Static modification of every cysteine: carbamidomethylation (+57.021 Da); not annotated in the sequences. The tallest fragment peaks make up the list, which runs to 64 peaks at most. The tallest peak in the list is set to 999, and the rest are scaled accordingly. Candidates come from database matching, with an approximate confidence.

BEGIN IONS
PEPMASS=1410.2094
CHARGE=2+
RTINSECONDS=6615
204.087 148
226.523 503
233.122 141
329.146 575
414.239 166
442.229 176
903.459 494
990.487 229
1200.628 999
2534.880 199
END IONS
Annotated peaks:
* 903.459 = y8+
* 990.487 = y9+
* 1200.628 = y11+
* 329.146 = b3+
* 442.229 = b4+
First choice: DVNIWSPFVFSNNVPISPYNGPDLK
ID confidence: about even, 60%
Could also be: something else (about even, 40%)
Precursor neutral mass: 2818.404 Da

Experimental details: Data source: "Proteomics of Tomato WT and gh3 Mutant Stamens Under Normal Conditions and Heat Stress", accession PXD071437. The sample was taken from Solanum lycopersicum. Conditions of this sample: strain: Micro-Tom; material: stamens from 10 mm floral buds. Proteins were digested with trypsin. Mass spectrometer used: Q Exactive.